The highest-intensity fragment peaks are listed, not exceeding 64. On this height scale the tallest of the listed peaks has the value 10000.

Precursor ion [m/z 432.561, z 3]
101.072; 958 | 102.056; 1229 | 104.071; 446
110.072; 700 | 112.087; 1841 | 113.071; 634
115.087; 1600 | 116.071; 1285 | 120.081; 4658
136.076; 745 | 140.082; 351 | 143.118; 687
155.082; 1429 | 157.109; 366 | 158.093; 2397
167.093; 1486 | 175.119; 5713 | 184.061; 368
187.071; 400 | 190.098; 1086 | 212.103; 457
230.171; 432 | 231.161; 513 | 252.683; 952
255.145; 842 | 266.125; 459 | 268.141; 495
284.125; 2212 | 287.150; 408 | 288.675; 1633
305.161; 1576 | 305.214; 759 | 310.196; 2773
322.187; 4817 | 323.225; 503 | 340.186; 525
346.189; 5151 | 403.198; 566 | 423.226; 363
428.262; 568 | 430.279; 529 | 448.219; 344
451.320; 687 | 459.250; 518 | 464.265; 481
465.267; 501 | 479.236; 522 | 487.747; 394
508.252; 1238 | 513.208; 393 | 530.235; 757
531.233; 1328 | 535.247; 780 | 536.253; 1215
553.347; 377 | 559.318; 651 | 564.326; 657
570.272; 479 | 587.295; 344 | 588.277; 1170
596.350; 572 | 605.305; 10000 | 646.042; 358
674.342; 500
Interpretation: [TMTpro]-RDDPGEFR (99%)
Calculated monoisotopic mass: 1294.6591 Da | Backbone bonds with an ion: 7 of 7 | Source protein: E3 ubiquitin-protein ligase HECTD1 (HECTD1, Q9ULT8) | Species: Homo sapiens | Precursor neutral mass: 1294.661 Da | Stretches of unproven order: none
Assigned peaks: 175.119 is y1; 322.187 is y2; 508.252 is y4; 605.305 is y5; 231.161 is b1^2; 288.675 is b2^2; 346.189 is b3^2; 423.226 is b5^2; 487.747 is b6^2; 157.109 is y1-18; 158.093 is y1-17; 305.161 is y2-17; 587.295 is y5-18; 588.277 is y5-17; 559.318 is b2-17; 674.342 is b3-17; 479.236 is b6-17^2; 155.082 is int. PG; 187.071 is int. GE; 284.125 is int. PGE; 102.056 is imm(E); 112.087 is imm(R-17); 120.081 is imm(F); 305.214 is intact tag

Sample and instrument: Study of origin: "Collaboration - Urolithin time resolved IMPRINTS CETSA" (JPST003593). Organism(s): Homo sapiens. The sample: strain: HEK293; material: cells; fraction: 18. The proteins had been digested by trypsin. The fragmentation method was HCD, and the measurements were made on Q Exactive.